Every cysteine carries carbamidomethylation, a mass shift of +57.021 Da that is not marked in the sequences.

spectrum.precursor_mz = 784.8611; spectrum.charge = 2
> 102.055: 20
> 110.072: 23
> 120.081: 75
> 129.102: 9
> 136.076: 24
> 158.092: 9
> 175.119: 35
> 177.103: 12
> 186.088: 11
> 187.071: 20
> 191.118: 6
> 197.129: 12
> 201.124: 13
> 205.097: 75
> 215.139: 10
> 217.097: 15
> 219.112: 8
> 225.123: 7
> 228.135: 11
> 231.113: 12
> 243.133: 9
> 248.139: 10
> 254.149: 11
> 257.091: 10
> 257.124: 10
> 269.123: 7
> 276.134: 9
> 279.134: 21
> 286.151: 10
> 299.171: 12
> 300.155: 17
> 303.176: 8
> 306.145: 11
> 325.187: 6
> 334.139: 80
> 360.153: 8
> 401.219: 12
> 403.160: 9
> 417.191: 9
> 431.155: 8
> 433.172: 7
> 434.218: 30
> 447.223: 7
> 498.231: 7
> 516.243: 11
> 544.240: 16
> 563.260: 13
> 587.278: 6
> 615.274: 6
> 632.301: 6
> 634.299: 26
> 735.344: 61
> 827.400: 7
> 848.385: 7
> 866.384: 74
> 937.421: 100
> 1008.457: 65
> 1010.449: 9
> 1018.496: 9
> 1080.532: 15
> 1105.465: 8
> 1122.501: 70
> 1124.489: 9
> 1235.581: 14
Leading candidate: FGELNAAMTAEMQR
Reliability: 99%
Mods: none; Chemical formula: C65H105N19O22S2; Mass error: -3.0 ppm; Cleavages seen: 12 of 13; Taxon: Neurospora crassa; Precursor neutral mass: 1567.708 Da; Residues whose order the peaks leave open: F1-G2
Peak labels:
  175.119 y1
  303.176 y2
  434.218 y3
  563.260 y4
  634.299 y5
  735.344 y6
  866.384 y7
  937.421 y8
  1008.457 y9
  1122.501 y10
  1235.581 y11
  205.097 b2
  334.139 b3
  447.223 b4
  632.301 b6
  158.092 y1-NH3
  286.151 y2-NH3
  417.191 y3-NH3
  1105.465 y10-NH3
  544.240 b5-NH3
  615.274 b6-NH3
  177.103 a2
  306.145 a3
  186.088 internal-NA
  187.071 internal-GE
  215.139 internal-EL-CO
  225.123 internal-EL-H2O
  228.135 internal-LN
  243.133 internal-EL
  257.124 internal-NAA
  299.171 internal-LNA
  300.155 internal-GEL
  433.172 internal-MTAE
  102.055 immonium E
  120.081 immonium F

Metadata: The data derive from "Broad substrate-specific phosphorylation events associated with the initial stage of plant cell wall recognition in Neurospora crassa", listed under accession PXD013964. The sample was prepared from Neurospora crassa. Sample conditions: strain: FGSC 2489; genotype: wild type; medium: Vogel's salts, pre-grown on 2% sucrose; treatment: glucomannodextrins; dose: 2 mM; time: 2 minute. The proteins were cleaved with trypsin. Measurements were performed with Q Exactive as the instrument.